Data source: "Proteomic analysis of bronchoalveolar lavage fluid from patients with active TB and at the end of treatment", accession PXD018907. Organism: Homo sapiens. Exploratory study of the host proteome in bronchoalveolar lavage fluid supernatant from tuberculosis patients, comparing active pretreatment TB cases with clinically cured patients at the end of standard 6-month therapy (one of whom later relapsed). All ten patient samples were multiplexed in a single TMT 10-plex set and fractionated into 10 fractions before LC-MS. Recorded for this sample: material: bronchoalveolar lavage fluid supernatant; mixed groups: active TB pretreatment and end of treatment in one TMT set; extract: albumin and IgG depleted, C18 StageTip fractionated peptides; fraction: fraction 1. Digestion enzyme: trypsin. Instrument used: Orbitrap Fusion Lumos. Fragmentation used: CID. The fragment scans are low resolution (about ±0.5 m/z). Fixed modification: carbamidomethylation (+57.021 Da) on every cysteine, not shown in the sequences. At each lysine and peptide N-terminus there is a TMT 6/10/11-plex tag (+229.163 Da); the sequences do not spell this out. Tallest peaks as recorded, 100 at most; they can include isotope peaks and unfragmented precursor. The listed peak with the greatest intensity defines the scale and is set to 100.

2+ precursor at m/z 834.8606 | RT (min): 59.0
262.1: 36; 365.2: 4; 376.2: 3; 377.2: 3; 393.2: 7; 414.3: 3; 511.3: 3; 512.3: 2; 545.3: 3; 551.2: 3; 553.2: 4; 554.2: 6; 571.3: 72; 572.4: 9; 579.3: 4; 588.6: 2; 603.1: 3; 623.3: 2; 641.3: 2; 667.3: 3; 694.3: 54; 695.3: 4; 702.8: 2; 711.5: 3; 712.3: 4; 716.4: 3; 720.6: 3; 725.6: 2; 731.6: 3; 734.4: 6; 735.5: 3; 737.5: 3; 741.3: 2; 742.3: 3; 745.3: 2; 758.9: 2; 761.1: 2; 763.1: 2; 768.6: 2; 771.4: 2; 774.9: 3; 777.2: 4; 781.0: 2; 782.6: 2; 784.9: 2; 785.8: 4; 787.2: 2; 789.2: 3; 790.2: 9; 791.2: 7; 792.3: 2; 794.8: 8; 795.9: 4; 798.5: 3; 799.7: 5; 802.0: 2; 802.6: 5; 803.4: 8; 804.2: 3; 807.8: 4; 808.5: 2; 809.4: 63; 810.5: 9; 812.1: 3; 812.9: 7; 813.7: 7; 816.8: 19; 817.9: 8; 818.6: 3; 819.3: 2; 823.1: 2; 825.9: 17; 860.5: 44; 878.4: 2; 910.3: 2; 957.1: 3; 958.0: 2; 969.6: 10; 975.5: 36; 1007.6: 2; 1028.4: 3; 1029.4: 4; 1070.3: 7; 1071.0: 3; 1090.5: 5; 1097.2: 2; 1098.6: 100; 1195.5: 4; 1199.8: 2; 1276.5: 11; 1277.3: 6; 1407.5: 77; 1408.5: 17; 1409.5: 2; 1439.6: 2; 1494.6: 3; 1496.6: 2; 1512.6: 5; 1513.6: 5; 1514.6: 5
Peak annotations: y2 at 262.1, y3 at 377.2, y5 at 571.3, y7 at 860.5, y8 at 975.5, y9 at 1090.5, y10 at 1276.5, b1 at 393.2, b2 at 579.3, b3 at 694.3, b4 at 809.4, b5 at 969.6, b6 at 1098.6, b7 at 1195.5, b9 at 1407.5, b10 at 1494.6, y5-H2O at 553.2, y5-NH3 at 554.2, a1 at 365.2, a2 at 551.2, prec-H2O^2 at 825.9, y5 13C at 572.4, b3 13C at 695.3, b4 13C at 810.5, y10 13C at 1277.3, b9 13C at 1408.5
Best match: YWN[+0.9840]DCEPPDSR 0.99
Mods: deamidation on N3 | Formula: C69[13C]4H102N17[15N]O25S | Intensity explained: 70% | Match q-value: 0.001 | Protein match: Histidine-rich glycoprotein (HRG, P04196) | Order not shown by the fragments: none